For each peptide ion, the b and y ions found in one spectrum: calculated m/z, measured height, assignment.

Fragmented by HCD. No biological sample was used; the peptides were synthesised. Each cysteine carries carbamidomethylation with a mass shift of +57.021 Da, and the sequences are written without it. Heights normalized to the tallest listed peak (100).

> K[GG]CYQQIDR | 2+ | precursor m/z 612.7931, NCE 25
BEGIN PEAKS
pic 175.119 / 19 (y1)
pic 290.146 / 32 (y2)
pic 403.176 / 38 (b2)
pic 403.230 / 17 (y3)
pic 531.289 / 33 (y4)
pic 566.239 / 17 (b3)
pic 659.347 / 32 (y5)
pic 694.298 / 16 (b4)
pic 822.410 / 100 (y6)
pic 935.440 / 22 (b6)
pic 982.441 / 42 (y7)
pic 1050.467 / 20 (b7)
END PEAKS

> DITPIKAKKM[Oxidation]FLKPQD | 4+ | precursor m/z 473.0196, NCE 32
BEGIN PEAKS
pic 134.045 / 10 (y1)
pic 229.118 / 17 (b2)
pic 244.129 / 1 (y4^2)
pic 262.103 / 2 (y2)
pic 330.166 / 2 (b3)
pic 359.156 / 20 (y3)
pic 447.723 / 2 (y7^2)
pic 487.251 / 6 (y4)
pic 488.287 / 5 (y12^3)
pic 511.771 / 4 (y8^2)
pic 520.637 / 73 (y13^3)
pic 554.320 / 100 (y14^3)
pic 575.818 / 3 (y9^2)
pic 592.015 / 1 (y15^3)
pic 600.335 / 4 (y5)
pic 611.337 / 13 (y10^2)
pic 675.384 / 23 (y11^2)
pic 731.926 / 12 (y12^2)
pic 747.404 / 4 (y6)
pic 780.453 / 5 (y13^2)
pic 894.439 / 1 (y7)
END PEAKS

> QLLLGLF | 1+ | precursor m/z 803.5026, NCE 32
BEGIN PEAKS
pic 166.086 / 11 (y1)
pic 242.150 / 72 (b2)
pic 279.170 / 9 (y2)
pic 336.192 / 5 (y3)
pic 355.234 / 100 (b3)
pic 468.318 / 10 (b4)
pic 525.340 / 23 (b5)
pic 638.424 / 7 (b6)
END PEAKS

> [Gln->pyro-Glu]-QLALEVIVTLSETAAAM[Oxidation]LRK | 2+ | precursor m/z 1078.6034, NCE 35
BEGIN PEAKS
pic 147.113 / 2 (y1)
pic 296.160 / 9 (b3)
pic 303.214 / 1 (y2)
pic 409.245 / 52 (b4)
pic 416.298 / 2 (y3)
pic 538.287 / 100 (b5)
pic 563.333 / 3 (y4)
pic 634.370 / 4 (y5)
pic 637.356 / 66 (b6)
pic 654.353 / 2 (y12^2)
pic 703.887 / 3 (y13^2)
pic 705.408 / 5 (y6)
pic 750.440 / 23 (b7)
pic 760.429 / 3 (y14^2)
pic 776.445 / 6 (y7)
pic 809.963 / 2 (y15^2)
pic 849.508 / 5 (b8)
pic 877.492 / 9 (y8)
pic 950.556 / 2 (b9)
pic 1006.535 / 8 (y9)
pic 1093.567 / 26 (y10)
pic 1206.651 / 14 (y11)
pic 1307.699 / 30 (y12)
pic 1406.767 / 24 (y13)
pic 1519.851 / 14 (y14)
pic 1618.920 / 3 (y15)
pic 1747.962 / 2 (y16)
END PEAKS

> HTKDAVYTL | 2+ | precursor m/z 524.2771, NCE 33
BEGIN PEAKS
pic 132.102 / 25 (y1)
pic 233.150 / 100 (y2)
pic 239.114 / 26 (b2)
pic 326.674 / 8 (b6^2)
pic 367.209 / 3 (b3)
pic 396.213 / 6 (y3)
pic 408.206 / 7 (b7^2)
pic 458.730 / 13 (b8^2)
pic 482.236 / 7 (b4)
pic 553.273 / 21 (b5)
pic 652.341 / 56 (b6)
pic 809.440 / 4 (y7)
pic 815.405 / 44 (b7)
pic 910.488 / 4 (y8)
pic 916.452 / 7 (b8)
END PEAKS

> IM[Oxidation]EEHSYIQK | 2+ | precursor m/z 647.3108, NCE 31
BEGIN PEAKS
pic 147.113 / 57 (y1)
pic 261.127 / 40 (b2)
pic 275.171 / 44 (y2)
pic 372.155 / 3 (b6^2)
pic 388.208 / 5 (y6^2)
pic 388.255 / 20 (y3)
pic 390.169 / 16 (b3)
pic 452.730 / 2 (y7^2)
pic 453.687 / 11 (b7^2)
pic 517.251 / 13 (y8^2)
pic 519.212 / 12 (b4)
pic 551.319 / 23 (y4)
pic 574.258 / 7 (b9^2)
pic 590.769 / 92 (y9^2)
pic 638.351 / 47 (y5)
pic 656.271 / 17 (b5)
pic 743.303 / 16 (b6)
pic 775.410 / 52 (y6)
pic 904.452 / 33 (y7)
pic 906.366 / 63 (b7)
pic 1019.450 / 60 (b8)
pic 1033.495 / 100 (y8)
pic 1147.509 / 23 (b9)
pic 1180.530 / 12 (y9)
END PEAKS

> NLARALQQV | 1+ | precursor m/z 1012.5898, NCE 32
BEGIN PEAKS
pic 228.134 / 79 (b2)
pic 246.145 / 29 (y2)
pic 299.171 / 51 (b3)
pic 374.203 / 22 (y3)
pic 455.272 / 100 (b4)
pic 526.310 / 27 (b5)
pic 558.325 / 13 (y5)
pic 639.394 / 36 (b6)
pic 714.426 / 13 (y6)
pic 767.452 / 62 (b7)
pic 785.463 / 32 (y7)
pic 895.511 / 68 (b8)
pic 898.547 / 11 (y8)
END PEAKS

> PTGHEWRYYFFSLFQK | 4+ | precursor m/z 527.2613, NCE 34
BEGIN PEAKS
pic 147.113 / 15 (y1)
pic 197.098 / 2 (b4^2)
pic 199.108 / 5 (b2)
pic 211.624 / 1 (y3^2)
pic 256.129 / 2 (b3)
pic 268.166 / 3 (y4^2)
pic 275.171 / 18 (y2)
pic 288.809 / 1 (b7^3)
pic 343.163 / 3 (b8^3)
pic 385.216 / 2 (y6^2)
pic 393.188 / 9 (b4)
pic 397.517 / 11 (b9^3)
pic 422.240 / 54 (y3)
pic 432.709 / 13 (b7^2)
pic 446.540 / 2 (b10^3)
pic 514.241 / 34 (b8^2)
pic 522.231 / 6 (b5)
pic 524.574 / 1 (b12^3)
pic 535.324 / 27 (y4)
pic 595.773 / 100 (b9^2)
pic 617.639 / 3 (y13^3)
pic 622.356 / 54 (y5)
pic 636.646 / 2 (y14^3)
pic 669.307 / 74 (b10^2)
pic 708.310 / 2 (b6)
pic 742.841 / 16 (b11^2)
pic 769.424 / 15 (y6)
pic 786.357 / 15 (b12^2)
pic 792.904 / 3 (y11^2)
pic 842.899 / 1 (b13^2)
pic 857.425 / 2 (y12^2)
pic 864.411 / 3 (b7)
pic 916.493 / 2 (y7)
pic 1027.474 / 3 (b8)
pic 1190.538 / 8 (b9)
pic 1337.606 / 3 (b10)
END PEAKS

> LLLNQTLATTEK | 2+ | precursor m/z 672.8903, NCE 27
BEGIN PEAKS
pic 147.113 / 4 (y1)
pic 227.175 / 100 (b2)
pic 276.155 / 4 (y2)
pic 340.259 / 13 (b3)
pic 377.203 / 12 (y3)
pic 446.243 / 3 (y8^2)
pic 454.302 / 7 (b4)
pic 478.251 / 21 (y4)
pic 503.264 / 8 (y9^2)
pic 549.288 / 28 (y5)
pic 559.806 / 24 (y10^2)
pic 582.361 / 5 (b5)
pic 616.348 / 9 (y11^2)
pic 662.372 / 26 (y6)
pic 683.409 / 3 (b6)
pic 763.420 / 48 (y7)
pic 796.493 / 1 (b7)
pic 867.530 / 1 (b8)
pic 891.478 / 33 (y8)
pic 1005.521 / 82 (y9)
pic 1118.605 / 71 (y10)
pic 1231.689 / 5 (y11)
END PEAKS